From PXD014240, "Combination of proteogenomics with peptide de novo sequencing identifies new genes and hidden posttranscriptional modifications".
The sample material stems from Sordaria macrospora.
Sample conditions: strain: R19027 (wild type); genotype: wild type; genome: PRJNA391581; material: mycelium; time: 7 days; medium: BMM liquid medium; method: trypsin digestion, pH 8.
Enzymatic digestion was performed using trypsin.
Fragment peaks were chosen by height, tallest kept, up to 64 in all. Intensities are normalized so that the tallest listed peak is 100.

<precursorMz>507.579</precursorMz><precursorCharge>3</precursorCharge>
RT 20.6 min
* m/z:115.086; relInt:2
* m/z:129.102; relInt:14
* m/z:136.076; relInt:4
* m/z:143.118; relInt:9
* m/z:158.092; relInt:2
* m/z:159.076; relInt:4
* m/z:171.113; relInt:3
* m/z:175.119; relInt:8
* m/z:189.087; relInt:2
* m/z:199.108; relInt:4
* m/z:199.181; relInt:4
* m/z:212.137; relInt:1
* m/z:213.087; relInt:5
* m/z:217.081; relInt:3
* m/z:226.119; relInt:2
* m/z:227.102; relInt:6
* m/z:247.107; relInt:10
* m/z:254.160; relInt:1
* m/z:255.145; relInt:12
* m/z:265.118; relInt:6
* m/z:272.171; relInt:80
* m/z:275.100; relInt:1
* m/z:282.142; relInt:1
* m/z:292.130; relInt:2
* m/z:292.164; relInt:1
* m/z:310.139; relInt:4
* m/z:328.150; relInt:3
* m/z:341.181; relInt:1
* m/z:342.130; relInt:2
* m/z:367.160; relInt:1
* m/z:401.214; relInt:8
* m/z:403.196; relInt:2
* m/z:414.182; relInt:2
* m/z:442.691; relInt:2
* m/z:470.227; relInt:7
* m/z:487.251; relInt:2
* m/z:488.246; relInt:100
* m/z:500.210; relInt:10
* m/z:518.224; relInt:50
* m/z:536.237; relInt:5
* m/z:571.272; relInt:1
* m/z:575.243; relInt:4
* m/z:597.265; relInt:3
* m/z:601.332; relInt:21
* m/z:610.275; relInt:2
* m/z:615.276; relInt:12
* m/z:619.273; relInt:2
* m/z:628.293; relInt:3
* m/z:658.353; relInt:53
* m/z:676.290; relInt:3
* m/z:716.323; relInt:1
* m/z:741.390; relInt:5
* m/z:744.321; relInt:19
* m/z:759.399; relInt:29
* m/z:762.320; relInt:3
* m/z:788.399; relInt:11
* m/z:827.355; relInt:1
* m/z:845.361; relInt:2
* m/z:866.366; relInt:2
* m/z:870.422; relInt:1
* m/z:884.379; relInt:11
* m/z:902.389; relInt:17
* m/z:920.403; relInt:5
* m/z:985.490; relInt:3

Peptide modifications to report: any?
No, there is none to report.

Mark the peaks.
- 136.076: Imm-Y
- 143.118: internal GL-CO
- 158.092: y1-NH3
- 159.076: internal TG
- 171.113: internal GL
- 175.119: y1
- 189.087: internal SE-CO
- 199.108: internal PE-CO
- 213.087: internal DP
- 217.081: internal SE
- 227.102: internal PE
- 254.160: y2-H2O
- 255.145: y2-NH3
- 265.118: a2
- 272.171: y2
- 275.100: b2-H2O
- 292.164: y5-H2O++
- 310.139: internal PET-H2O
- 328.150: internal PET
- 341.181: internal KDP
- 342.130: internal DPE
- 401.214: y3
- 403.196: b3-H2O
- 470.227: internal KDPE
- 488.246: y4
- 518.224: b4-H2O
- 536.237: b4
- 601.332: y5
- 615.276: b5-H2O
- 658.353: y6
- 741.390: y7-H2O
- 744.321: b6-H2O
- 759.399: y7
- 845.361: b7-H2O
- 870.422: y8-H2O
- 902.389: b8-H2O
- 920.403: b8
- 985.490: y9

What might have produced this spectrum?
EYKDPETGLSEPR
Confidence: 99%

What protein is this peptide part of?
S1 motif domain-containing protein (SMACR_04432, A0A8S9A8L5), residues 196 to 208.

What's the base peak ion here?
m/z 488.246 is y4: the last 4 residues (SEPR), charge 1+.